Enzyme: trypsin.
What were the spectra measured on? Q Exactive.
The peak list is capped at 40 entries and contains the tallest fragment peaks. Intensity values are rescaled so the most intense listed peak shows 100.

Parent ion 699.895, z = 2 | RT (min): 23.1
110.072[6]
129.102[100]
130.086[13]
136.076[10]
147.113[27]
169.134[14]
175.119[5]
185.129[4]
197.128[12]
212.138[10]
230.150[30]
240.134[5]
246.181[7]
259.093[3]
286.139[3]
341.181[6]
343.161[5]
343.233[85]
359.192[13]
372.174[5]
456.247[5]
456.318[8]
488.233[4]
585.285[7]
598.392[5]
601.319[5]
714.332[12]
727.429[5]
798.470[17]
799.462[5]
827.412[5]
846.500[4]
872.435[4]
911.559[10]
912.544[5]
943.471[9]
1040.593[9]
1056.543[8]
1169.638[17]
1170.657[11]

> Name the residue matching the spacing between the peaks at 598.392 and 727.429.
Gap: 129.037 | Match: glutamate (E) | Residue mass: 129.043

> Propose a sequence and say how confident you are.
TKEELAEAAIPVK, probability 99%

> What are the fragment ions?
129.102: y1-H2O, 130.086: y1-NH3, 147.113: y1, 169.134: int(PV-CO), 185.129: int(LA), 197.128: int(PV), 212.138: b2-H2O, 230.150: b2, 246.181: y2, 259.093: int(EE), 341.181: b3-H2O, 343.161: int(AEAA), 343.233: y3, 359.192: b3, 372.174: int(EEL), 456.318: y4, 488.233: b4, 598.392: y6, 601.319: b5, 727.429: y7, 798.470: y8, 872.435: b8, 911.559: y9, 943.471: b9, 1040.593: y10, 1169.638: y11

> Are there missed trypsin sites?
After K2; 1 in total.

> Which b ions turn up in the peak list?
b2, b3, b4, b5, b8 and b9.

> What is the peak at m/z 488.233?
m/z 488.233: b4, the first 4 residues (TKEE), charge 1+.